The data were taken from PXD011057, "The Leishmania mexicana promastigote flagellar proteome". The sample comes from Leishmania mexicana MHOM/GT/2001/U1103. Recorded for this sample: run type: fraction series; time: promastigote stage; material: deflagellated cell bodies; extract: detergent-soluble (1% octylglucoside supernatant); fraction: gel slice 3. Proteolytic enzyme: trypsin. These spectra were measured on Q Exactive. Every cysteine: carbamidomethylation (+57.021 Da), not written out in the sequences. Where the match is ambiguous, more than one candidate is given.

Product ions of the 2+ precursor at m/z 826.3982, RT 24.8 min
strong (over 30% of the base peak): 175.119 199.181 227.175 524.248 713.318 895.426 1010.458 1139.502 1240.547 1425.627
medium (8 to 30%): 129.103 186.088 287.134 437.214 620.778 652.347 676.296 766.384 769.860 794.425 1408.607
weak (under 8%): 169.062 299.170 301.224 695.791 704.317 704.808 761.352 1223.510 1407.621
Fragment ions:
- y1, 175.12
- internal GQ, 186.09
- a2, 199.18
- b2, 227.18
- internal GQT, 287.13
- internal IGQ, 299.17
- y3, 437.21
- y4, 524.25
- y10^2, 620.78
- y5, 652.35
- y11-NH3^2, 676.30
- y12-H2O^2, 704.32
- y12-NH3^2, 704.81
- y12^2, 713.32
- y13-NH3^2, 761.35
- y6, 766.38
- y13^2, 769.86
- y7, 895.43
- y8, 1010.46
- y9, 1139.50
- y10-NH3, 1223.51
- y10, 1240.55
- y12-H2O, 1407.62
- y12-NH3, 1408.61
- y12, 1425.63
First choice: IIGQTEDENKSFDR
Posterior probability: 99%
Mods: none; Chemical formula: C69H110N20O27; Intensity explained: 95%; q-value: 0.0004; Protein: Paraflagellar rod protein 2C (LMXM_16_1430, E9AQV6); Observed mass: 1650.782 Da